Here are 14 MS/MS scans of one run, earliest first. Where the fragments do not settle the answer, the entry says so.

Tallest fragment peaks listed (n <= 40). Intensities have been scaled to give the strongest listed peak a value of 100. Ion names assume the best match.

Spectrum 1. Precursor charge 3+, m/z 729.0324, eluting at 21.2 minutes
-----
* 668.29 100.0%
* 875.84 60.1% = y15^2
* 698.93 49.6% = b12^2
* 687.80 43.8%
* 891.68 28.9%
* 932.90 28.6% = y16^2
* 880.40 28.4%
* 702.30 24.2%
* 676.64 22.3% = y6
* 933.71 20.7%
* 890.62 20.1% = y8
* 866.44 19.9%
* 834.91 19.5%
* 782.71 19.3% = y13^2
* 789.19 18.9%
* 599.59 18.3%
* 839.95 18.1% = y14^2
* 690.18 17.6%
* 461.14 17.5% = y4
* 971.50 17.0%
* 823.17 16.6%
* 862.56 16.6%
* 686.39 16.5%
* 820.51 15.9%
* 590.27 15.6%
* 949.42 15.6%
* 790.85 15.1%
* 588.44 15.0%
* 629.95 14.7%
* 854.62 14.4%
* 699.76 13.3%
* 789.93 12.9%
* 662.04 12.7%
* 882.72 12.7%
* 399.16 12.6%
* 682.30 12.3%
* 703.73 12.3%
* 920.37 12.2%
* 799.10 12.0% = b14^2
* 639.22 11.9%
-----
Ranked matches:
  ALHNADC(+57.02)QK(+57.02)TVTISKPC(+57.02)GK (40%)
  ALHNAD(+57.02)C(+57.02)QKTVTISKPC(+57.02)GK (30%)
  other (30%)
The fragments leave the site open.

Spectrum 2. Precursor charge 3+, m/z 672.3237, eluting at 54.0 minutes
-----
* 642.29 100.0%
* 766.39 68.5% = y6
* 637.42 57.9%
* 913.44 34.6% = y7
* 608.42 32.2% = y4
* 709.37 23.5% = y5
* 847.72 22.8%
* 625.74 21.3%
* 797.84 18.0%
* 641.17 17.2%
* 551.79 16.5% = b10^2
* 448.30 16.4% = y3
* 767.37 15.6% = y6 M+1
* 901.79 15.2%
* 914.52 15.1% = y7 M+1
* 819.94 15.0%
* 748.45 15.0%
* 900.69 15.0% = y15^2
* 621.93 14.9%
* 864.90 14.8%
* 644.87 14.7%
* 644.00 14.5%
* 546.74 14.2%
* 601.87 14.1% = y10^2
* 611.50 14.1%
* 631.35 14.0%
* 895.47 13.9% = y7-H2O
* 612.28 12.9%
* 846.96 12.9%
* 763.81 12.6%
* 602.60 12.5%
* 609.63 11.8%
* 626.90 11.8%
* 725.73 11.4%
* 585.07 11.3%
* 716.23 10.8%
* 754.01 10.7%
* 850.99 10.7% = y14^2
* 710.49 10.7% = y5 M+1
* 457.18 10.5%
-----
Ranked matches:
  SKVC(+57.02)P(+15.99)KPFAAFGTC(+57.02)SWR (50%)
  SKVC(+57.02)PKP(+15.99)FAAFGTC(+57.02)SWR (20%)
  other (30%)
The fragments leave the site open.

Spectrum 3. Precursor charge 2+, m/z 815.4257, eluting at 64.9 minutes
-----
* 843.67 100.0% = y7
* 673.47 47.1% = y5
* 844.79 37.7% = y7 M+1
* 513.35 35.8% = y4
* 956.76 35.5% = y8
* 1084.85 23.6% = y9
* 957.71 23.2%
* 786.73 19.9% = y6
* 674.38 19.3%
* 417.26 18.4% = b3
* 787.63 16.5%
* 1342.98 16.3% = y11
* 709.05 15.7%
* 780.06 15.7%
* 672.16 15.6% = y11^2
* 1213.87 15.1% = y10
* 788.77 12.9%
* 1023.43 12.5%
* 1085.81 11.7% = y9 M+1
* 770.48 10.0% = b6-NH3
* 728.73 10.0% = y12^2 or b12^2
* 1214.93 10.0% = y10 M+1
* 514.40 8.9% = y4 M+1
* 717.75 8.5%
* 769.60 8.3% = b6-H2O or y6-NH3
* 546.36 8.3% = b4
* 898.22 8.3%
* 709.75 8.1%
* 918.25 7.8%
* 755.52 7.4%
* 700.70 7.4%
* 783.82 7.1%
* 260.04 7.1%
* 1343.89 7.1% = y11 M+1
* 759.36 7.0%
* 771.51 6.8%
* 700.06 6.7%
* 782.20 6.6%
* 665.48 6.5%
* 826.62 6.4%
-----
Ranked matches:
  C(+71.04)LEEQLGLC(+57.02)PLKR (75%)
  other (25%)

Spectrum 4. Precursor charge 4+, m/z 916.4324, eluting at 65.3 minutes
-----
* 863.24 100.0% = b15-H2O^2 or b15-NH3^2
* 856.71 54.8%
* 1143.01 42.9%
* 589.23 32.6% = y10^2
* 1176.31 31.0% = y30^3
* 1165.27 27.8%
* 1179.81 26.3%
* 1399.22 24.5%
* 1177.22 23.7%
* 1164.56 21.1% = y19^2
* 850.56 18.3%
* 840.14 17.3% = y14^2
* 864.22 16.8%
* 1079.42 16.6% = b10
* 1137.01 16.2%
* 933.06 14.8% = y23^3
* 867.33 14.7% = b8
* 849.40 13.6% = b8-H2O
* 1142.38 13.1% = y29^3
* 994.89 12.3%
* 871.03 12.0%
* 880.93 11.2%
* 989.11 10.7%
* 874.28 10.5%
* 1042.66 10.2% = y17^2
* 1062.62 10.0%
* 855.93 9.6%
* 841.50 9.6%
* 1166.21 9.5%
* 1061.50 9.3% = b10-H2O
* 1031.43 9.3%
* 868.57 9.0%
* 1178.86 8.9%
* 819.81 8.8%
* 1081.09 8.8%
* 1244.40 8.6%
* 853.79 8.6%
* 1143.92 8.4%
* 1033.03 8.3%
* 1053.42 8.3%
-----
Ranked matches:
  HTTVNENAPDQKDEYELLC(+57.02)LDGSRQPVD(+14.02)NYK (20%)
  HTTVNENAPDQKDEYELLC(+57.02)LDGSR(+14.02)QPVDNYK (10%)
  other (70%)
The fragments leave the site open.

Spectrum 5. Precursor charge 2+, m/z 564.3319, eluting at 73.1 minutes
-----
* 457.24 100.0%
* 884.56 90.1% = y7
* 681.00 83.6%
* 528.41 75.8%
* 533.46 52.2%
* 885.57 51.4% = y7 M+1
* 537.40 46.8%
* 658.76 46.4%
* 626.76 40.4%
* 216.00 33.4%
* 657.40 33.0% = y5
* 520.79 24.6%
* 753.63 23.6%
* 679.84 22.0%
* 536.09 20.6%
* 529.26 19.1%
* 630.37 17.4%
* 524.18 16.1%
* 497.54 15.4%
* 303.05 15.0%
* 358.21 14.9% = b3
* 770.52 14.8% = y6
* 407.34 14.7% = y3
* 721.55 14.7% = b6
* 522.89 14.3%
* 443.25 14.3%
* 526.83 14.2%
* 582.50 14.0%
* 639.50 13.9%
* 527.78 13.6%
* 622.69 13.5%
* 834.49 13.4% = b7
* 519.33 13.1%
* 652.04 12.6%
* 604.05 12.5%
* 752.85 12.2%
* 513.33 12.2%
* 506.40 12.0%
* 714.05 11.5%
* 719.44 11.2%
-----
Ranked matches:
  (+57.02)-SVNIHLLFK (65%)
  other (35%)

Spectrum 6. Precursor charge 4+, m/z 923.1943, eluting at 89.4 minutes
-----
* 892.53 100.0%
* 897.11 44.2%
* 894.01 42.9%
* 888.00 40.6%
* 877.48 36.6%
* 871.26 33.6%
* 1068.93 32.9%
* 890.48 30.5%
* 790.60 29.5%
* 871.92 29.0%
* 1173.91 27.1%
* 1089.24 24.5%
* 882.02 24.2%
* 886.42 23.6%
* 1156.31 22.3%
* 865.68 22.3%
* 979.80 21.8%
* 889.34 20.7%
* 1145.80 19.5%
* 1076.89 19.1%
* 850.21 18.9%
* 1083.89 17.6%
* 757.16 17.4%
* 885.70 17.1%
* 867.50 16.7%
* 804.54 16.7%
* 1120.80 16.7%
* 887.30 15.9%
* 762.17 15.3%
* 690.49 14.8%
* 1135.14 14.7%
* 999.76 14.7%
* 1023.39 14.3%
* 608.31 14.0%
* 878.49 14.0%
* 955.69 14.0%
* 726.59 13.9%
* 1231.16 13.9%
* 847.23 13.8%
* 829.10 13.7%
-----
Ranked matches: unassigned

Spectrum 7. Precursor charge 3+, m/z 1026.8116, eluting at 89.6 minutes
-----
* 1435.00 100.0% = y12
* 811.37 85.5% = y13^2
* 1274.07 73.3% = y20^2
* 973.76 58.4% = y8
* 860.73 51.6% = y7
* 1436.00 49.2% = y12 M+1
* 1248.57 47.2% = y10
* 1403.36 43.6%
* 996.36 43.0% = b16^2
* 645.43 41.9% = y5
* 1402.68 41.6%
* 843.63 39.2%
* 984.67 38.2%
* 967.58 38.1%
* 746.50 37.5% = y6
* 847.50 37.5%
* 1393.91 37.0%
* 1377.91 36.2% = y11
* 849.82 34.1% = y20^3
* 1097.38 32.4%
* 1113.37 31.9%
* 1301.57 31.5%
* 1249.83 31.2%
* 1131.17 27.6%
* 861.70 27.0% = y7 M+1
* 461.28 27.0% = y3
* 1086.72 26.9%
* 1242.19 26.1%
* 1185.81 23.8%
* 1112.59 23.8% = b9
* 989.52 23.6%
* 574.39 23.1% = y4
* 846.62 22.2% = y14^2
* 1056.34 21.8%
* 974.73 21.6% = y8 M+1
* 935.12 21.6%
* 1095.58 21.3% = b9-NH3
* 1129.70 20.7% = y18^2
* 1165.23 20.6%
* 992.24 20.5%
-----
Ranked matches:
  QFGAEC(+57.02)KYQFQAWGEC(+57.02)DLNTALK(+57.02)TR (70%)
  other (30%)

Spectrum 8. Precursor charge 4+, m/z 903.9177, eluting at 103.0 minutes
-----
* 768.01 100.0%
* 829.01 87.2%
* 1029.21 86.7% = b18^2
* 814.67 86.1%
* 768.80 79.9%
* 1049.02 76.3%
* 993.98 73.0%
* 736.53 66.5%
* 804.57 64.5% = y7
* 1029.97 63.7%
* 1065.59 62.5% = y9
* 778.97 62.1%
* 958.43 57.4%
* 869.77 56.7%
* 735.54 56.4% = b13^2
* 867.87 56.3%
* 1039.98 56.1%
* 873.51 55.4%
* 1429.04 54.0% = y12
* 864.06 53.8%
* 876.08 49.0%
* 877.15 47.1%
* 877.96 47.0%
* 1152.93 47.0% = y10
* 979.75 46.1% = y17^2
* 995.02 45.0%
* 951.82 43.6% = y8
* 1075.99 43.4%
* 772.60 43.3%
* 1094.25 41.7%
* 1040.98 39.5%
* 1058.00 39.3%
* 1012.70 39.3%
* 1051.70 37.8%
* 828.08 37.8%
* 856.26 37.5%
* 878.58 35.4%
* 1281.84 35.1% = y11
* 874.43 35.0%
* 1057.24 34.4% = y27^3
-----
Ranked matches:
  HGLDNYRGYSLGNWVC(+57.02)AAKFESNFNTQATNR plus a sodium ion in place of a proton (+21.982 Da), site not determined (90%)

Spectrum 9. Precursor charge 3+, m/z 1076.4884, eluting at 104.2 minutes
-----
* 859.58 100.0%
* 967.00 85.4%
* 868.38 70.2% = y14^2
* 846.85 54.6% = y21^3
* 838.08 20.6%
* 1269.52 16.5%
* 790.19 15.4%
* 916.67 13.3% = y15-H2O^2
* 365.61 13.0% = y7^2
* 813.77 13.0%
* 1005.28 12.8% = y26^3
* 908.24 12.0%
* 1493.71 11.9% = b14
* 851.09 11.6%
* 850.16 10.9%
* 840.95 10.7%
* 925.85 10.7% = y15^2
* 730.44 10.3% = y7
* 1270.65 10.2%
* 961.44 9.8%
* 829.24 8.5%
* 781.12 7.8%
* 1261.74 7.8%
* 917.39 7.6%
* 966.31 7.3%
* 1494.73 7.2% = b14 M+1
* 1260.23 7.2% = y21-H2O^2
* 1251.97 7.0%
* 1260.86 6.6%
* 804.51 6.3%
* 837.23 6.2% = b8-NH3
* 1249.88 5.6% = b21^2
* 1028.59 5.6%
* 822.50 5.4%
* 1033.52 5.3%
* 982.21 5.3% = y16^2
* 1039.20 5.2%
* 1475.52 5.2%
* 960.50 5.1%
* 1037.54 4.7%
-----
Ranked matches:
  NTDGSTDYGILQIN(+0.98)SRWWC(+57.02)NDGRTPGSR (35%)
  NTDGSTDYGILQINSRWWC(+57.02)N(+0.98)DGRTPGSR (20%)
  other (45%)
The fragments leave the site open.

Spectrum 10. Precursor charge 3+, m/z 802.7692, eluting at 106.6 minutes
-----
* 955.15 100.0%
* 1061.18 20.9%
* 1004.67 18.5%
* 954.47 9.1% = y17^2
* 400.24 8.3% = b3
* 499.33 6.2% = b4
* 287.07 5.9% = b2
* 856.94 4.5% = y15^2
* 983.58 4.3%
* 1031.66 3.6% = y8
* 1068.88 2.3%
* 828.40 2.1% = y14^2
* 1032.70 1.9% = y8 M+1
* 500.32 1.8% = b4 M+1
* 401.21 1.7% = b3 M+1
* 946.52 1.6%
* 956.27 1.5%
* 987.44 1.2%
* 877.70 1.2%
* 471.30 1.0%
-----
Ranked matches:
  (+57.02)-TQLVPVGPATLQLPFPSHYQR (35%)
  other (65%)

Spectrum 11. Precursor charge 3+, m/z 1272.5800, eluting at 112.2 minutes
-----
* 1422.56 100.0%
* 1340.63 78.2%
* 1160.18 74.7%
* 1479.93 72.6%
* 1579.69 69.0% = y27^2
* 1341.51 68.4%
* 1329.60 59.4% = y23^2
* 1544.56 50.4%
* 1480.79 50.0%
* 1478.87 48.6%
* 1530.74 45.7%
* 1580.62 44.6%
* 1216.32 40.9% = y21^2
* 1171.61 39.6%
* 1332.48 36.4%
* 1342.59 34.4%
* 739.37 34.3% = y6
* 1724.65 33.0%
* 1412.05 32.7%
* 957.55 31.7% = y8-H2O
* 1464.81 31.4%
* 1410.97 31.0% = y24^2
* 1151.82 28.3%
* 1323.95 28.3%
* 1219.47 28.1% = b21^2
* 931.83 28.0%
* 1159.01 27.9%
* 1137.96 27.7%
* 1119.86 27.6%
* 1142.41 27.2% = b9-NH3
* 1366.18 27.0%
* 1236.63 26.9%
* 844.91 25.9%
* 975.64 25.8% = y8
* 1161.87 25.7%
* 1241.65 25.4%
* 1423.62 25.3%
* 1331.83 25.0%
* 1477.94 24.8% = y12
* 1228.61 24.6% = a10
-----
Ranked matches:
  QIEC(+57.02)QAEDYPEISIEQVGQVVQC(+57.02)DVHYGLVC(+57.02)K plus a sodium ion in place of a proton (+21.982 Da), site not determined (40%)
  other (60%)

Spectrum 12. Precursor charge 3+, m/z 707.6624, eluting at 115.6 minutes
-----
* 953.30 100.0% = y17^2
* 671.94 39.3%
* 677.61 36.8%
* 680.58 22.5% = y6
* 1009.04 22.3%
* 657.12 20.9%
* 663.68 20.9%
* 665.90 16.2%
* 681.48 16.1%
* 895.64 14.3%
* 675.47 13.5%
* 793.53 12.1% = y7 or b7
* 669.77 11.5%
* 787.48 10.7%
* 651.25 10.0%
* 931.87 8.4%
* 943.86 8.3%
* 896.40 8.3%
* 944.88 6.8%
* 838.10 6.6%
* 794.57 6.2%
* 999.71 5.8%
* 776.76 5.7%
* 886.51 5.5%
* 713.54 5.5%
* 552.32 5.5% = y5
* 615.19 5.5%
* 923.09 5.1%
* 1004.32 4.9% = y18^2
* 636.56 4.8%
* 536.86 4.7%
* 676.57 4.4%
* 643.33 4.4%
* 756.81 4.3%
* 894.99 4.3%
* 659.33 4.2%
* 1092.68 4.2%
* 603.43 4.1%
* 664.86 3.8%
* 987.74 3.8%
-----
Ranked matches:
  NTDDTFVVIGEIIQC(+57.02)GTSK with an aluminium ion in place of three protons (+23.958 Da); the site is not settled (90%)

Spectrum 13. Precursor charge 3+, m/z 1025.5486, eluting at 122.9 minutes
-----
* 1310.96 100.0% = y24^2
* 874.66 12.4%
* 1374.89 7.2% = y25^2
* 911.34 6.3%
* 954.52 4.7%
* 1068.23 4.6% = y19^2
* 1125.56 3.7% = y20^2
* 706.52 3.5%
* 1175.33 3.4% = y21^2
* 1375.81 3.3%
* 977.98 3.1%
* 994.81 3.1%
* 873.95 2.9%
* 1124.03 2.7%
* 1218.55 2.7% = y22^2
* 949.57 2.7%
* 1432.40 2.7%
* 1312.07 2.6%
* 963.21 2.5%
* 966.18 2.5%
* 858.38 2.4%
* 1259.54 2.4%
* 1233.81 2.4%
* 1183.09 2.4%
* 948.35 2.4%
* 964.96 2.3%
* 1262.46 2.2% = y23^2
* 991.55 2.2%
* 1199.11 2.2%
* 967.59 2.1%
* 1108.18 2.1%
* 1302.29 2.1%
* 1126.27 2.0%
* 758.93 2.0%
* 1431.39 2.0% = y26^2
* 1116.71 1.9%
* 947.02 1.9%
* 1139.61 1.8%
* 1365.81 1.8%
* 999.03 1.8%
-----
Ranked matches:
  NVLQPSSVDSQ(+0.98)TAMVLVNAIVFKGLWEK (50%)
  NVLQPSSVDSQTAMVLVN(+0.98)AIVFKGLWEK (20%)
  other (30%)
The fragments leave the site open.

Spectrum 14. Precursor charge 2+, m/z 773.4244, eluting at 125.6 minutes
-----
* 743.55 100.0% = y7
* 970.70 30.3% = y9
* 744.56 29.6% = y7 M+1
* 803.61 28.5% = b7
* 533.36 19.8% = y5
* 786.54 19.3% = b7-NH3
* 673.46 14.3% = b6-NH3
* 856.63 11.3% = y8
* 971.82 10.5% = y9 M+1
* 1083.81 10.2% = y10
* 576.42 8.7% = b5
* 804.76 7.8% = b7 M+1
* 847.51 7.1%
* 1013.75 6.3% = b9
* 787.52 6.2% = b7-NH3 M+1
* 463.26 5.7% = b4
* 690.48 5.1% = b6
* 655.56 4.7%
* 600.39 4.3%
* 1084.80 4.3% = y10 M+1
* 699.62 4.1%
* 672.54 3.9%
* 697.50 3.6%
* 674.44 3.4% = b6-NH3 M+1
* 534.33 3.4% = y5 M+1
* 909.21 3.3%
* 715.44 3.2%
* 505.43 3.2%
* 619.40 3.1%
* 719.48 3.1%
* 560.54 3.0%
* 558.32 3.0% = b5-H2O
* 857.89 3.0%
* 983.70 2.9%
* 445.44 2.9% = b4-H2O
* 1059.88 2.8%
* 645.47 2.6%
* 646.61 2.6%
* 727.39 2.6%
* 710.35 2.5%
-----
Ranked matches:
  N(+0.98)SFLINIPLPFGGR (95%)

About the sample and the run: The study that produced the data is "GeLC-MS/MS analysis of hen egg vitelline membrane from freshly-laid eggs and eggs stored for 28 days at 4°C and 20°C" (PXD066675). Material from Gallus gallus was analysed. The study asks how the proteome of the hen egg vitelline membrane changes during 28 days of egg storage at 4 °C and at 20 °C. Membranes from freshly laid eggs and from stored eggs were pooled (six pools of four eggs per condition) and analysed by label-free GeLC-MS/MS in technical triplicate. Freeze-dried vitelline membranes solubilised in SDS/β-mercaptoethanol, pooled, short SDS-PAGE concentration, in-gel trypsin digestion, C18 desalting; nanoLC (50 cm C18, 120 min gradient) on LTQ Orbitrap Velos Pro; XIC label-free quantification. The sample: strain: Lohmann Tradition laying hens; material: egg vitelline membrane; time: 0 days (freshly laid); treatment: none (freshly laid). Digestion: trypsin. The instrument in this experiment was LTQ Orbitrap Velos. Fragment m/z values are accurate only to about 0.5.